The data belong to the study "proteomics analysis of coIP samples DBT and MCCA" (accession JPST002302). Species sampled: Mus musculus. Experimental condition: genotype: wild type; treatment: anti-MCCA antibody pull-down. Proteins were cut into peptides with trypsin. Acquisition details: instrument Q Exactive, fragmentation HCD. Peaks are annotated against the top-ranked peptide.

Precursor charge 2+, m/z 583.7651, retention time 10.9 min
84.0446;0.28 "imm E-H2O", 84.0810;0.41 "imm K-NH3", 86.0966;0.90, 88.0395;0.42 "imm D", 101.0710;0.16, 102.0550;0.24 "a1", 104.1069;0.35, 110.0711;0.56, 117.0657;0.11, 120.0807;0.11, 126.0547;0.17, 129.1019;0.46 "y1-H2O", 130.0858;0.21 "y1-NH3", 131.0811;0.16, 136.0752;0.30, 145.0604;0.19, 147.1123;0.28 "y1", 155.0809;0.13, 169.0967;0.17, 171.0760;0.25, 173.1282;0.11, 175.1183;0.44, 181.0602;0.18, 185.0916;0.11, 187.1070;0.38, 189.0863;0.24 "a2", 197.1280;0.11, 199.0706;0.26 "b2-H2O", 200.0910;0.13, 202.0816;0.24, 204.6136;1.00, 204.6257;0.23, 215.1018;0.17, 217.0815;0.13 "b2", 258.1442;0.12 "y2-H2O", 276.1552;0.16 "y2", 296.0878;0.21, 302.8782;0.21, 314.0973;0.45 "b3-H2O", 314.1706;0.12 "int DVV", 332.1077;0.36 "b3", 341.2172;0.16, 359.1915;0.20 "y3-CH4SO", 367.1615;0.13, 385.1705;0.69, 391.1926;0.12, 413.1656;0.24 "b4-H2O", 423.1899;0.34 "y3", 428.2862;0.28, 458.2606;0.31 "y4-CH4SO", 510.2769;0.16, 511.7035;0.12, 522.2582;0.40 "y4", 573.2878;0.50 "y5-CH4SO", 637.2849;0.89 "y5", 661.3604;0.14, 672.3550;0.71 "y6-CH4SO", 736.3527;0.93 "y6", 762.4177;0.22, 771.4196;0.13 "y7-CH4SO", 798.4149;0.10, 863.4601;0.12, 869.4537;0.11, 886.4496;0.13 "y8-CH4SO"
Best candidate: ESDVVDVM(+15.99)EK
Probability: 99%
Also possible: n/a
PTMs: oxidation on M8
Chemical formula: C47H79N11O21S
Mass error: -1.4 ppm
Share of listed intensity explained: 49%
Bond coverage: 8 of 9
Protein: Sorbin and SH3 domain-containing protein 2 (Sorbs2, Q3UTJ2)
Position in protein: 1144-1153
Protein's organism: Mus musculus
Precursor neutral mass: 1165.516 Da